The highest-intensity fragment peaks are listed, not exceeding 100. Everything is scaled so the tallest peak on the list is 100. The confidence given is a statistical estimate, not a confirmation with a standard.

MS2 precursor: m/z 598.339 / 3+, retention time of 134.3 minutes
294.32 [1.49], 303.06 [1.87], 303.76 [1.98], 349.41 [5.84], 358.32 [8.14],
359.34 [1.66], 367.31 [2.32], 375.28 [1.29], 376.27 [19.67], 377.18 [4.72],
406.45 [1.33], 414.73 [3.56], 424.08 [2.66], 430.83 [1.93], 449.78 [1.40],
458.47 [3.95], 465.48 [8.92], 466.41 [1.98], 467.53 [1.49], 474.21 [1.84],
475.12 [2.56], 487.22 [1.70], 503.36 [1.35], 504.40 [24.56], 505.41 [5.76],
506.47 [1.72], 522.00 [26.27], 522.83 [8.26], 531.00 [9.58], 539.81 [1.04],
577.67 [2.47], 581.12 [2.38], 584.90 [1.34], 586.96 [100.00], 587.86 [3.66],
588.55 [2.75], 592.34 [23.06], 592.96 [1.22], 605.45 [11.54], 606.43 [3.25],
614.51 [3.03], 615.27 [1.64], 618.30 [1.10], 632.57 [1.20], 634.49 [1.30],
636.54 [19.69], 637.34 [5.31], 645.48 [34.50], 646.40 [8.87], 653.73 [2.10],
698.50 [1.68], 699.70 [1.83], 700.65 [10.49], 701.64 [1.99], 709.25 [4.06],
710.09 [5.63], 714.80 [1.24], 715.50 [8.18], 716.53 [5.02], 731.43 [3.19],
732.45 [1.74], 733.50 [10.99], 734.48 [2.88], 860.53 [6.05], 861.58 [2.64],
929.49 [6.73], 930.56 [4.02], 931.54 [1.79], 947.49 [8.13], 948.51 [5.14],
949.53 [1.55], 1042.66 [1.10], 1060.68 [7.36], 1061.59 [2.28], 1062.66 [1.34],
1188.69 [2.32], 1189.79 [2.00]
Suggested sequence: (+229.16)-WMALESLQTQK(+229.16)
Estimated confidence: 0.99
PTMs: a TMT 6/10/11-plex tag on the N-terminus and a TMT 6/10/11-plex tag on K11
Formula: C75[13C]8H135N17[15N]2O22S
Matched intensity: 59%
Backbone bonds with an ion: 7 of 10
Source protein: Hepatocyte growth factor receptor (MET, P08581)
Location: 1249-1259
Precursor neutral mass: 1791.995 Da
Order not fixed by the main ion series: W1-L4
Explained peaks: 376.27 = y1, 504.40 = y2, 605.45 = y3, 733.50 = y4, 367.31 = y4^2, 424.08 = y5^2, 731.43 = b4, 860.53 = b5, 947.49 = b6, 1060.68 = b7, 531.00 = b7^2, 1188.69 = b8, 645.48 = b9^2, 358.32 = y1-H2O, 715.50 = y4-H2O, 458.47 = y6-H2O^2, 929.49 = b6-H2O, 465.48 = b6-H2O^2, 522.00 = b7-H2O^2, 636.54 = b9-H2O^2, 700.65 = b10-H2O^2, 592.34 = precursor-H2O^3, 359.34 = y1-H2O isotope, 377.18 = y1 isotope, 505.41 = y2 isotope, 606.43 = y3 isotope, 732.45 = b4 isotope, 734.48 = y4 isotope, 861.58 = b5 isotope, 930.56 = b6-H2O isotope, 948.51 = b6 isotope, 1061.59 = b7 isotope, 1189.79 = b8 isotope

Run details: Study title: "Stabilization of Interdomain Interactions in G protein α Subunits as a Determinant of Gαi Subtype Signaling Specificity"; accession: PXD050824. organism=Homo sapiens. Protease for the digest: trypsin. Mass spectrometer: Orbitrap Fusion. Fragmentation method: CID. MS2 resolution: low (0.5 m/z tolerance).